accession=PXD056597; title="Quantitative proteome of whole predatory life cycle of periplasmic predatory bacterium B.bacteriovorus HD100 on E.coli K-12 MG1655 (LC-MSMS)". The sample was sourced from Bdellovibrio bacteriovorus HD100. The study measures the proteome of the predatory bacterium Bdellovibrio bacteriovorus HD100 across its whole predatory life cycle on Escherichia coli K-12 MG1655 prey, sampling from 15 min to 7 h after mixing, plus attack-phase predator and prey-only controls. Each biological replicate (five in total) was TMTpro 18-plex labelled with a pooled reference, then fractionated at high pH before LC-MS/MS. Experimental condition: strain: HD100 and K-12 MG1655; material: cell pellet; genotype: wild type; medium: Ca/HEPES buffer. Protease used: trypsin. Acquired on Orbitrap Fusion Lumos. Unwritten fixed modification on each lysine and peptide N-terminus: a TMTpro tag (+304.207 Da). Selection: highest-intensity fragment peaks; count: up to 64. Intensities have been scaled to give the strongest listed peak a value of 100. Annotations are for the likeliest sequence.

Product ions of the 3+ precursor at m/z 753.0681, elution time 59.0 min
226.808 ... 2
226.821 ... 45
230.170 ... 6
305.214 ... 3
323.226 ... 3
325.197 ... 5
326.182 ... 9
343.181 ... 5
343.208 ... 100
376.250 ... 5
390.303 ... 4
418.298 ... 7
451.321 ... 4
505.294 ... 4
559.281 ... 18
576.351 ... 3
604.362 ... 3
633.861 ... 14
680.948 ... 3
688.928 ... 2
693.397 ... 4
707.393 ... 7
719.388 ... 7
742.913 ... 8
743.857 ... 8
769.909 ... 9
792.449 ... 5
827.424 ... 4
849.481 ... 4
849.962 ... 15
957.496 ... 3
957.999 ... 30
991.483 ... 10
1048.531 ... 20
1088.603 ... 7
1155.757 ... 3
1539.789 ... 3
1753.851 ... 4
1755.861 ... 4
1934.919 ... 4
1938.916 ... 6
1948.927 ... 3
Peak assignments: [(343.208, "y3"), (559.281, "y5"), (991.483, "y9"), (769.909, "y11²⁺"), (827.424, "y12²⁺"), (376.250, "b1"), (505.294, "b2"), (604.362, "b3"), (719.388, "b4"), (576.351, "b5²⁺"), (633.861, "b6²⁺"), (707.393, "b7²⁺"), (742.913, "b8²⁺"), (792.449, "b9²⁺"), (849.962, "b10²⁺"), (957.999, "b12²⁺"), (325.197, "y3-H2O"), (326.182, "y3-NH3"), (305.214, "cleaved tag")]
Candidates, best first:
* AEVDKDFAVDTDPAR (99%)
Chemical formula: C86[13C]14H159N21[15N]4O33; Theoretical neutral mass: 2256.1883 Da; Matched intensity: 62%; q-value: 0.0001; Protein: Peptidase C1A papain C-terminal domain-containing protein (Bd3474, Q6MHR6); Position in protein: 190-204; Residues whose order the peaks leave open: T11-D12, P13-R15